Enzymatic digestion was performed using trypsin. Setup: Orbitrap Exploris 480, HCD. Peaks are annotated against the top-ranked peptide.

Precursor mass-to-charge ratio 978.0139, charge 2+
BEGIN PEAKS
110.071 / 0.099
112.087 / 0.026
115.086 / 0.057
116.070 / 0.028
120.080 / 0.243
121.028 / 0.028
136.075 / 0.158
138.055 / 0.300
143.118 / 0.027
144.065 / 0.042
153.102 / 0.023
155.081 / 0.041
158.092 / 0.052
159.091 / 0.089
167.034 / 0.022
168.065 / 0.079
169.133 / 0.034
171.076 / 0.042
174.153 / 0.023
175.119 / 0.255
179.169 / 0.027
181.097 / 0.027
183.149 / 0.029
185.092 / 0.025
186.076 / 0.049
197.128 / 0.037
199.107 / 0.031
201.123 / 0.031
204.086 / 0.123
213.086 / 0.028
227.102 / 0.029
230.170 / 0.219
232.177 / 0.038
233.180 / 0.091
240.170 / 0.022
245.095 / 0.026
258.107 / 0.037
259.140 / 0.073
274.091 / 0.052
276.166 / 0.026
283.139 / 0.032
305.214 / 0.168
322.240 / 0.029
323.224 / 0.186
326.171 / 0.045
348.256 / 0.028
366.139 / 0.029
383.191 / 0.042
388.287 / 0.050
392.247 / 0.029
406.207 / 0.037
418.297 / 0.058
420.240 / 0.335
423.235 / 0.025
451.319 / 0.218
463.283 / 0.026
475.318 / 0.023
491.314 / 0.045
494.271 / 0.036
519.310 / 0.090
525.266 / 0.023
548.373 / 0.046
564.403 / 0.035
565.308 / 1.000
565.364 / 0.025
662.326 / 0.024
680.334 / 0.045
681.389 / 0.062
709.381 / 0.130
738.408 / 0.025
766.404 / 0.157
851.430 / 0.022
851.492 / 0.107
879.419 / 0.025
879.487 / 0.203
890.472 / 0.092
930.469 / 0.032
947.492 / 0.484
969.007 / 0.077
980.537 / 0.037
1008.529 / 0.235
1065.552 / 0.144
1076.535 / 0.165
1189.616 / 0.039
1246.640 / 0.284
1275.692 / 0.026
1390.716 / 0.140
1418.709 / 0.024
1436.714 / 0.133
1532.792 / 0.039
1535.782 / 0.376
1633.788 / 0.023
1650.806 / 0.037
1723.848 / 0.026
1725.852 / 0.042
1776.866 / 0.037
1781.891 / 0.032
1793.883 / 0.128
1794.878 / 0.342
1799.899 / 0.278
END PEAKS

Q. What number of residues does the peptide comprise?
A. The peptide has 15 residues.

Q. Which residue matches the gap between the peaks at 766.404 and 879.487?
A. For a gap of 113.083, the match is leucine or isoleucine (L/I), with residue mass 113.084.

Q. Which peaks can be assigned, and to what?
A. 175.12 -> y1; 276.17 -> y2; 423.24 -> y3; 494.27 -> y4; 565.31 -> y5; 680.33 -> y6; 890.47 -> y8; 947.49 -> y9; 1076.54 -> y10; 1189.62 -> y11; 1246.64 -> y12; 1436.71 -> y13; 1535.78 -> y14; 420.24 -> b1; 519.31 -> b2; 709.38 -> b3; 766.40 -> b4; 879.49 -> b5; 1008.53 -> b6; 1065.55 -> b7; 1275.69 -> b9; 1390.72 -> b10; 1532.79 -> b12; 158.09 -> y1-NH3; 259.14 -> y2-NH3; 406.21 -> y3-NH3; 662.33 -> y6-H2O; 930.47 -> y9-NH3; 1418.71 -> y13-H2O; 392.25 -> a1; 491.31 -> a2; 681.39 -> a3; 738.41 -> a4; 851.49 -> a5; 980.54 -> a6; 969.01 -> precursor-H2O(2+); 155.08 -> internal GP; 258.11 -> internal DAA; 326.17 -> internal PID; 383.19 -> internal GPID; 112.09 -> imm(R-NH3); 120.08 -> imm(F); 159.09 -> imm(W); 305.21 -> intact tag

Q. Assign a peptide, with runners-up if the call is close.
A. (+304.21)-DVW(+3.99)GIEGPIDAAFTR (confidence 90%)